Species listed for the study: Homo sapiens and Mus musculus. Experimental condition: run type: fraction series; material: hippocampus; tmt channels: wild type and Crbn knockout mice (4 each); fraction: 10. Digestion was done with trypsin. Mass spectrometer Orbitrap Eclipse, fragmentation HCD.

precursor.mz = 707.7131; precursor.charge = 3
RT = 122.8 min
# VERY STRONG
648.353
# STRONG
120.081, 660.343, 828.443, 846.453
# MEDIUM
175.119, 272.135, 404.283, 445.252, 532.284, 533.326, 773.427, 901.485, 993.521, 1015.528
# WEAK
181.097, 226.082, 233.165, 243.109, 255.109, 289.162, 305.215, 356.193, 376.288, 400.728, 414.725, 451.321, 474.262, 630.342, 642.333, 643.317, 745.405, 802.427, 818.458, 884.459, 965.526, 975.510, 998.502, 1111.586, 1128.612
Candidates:
1) (+304.21)-VEDPTFLNQLQSGVNR (confidence 0.99)
Mods: a TMTpro tag on the N-terminus | Mass error: -0.6 ppm | Share of listed intensity explained: 92% | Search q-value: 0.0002 | Measured neutral mass: 2120.117 Da | Order not fixed by the main ion series: G13-V14
Annotation: 120.081 (F immonium), 175.119 (y1), 243.109 (internal NQ), 272.135 (y2-NH3), 289.162 (y2), 305.215 (intact tag), 356.193 (internal LNQ), 376.288 (a1), 404.283 (b1), 445.252 (y4), 532.284 (y5), 533.326 (b2), 630.342 (b3-H2O), 642.333 (y6-H2O), 643.317 (y6-NH3), 648.353 (b3), 660.343 (y6), 745.405 (b4), 773.427 (y7), 818.458 (a5), 828.443 (b5-H2O), 846.453 (b5), 884.459 (y8-NH3), 901.485 (y8), 965.526 (a6), 975.510 (b6-H2O), 993.521 (b6), 998.502 (y9-NH3), 1015.528 (y9), 1111.586 (y10-NH3), 1128.612 (y10)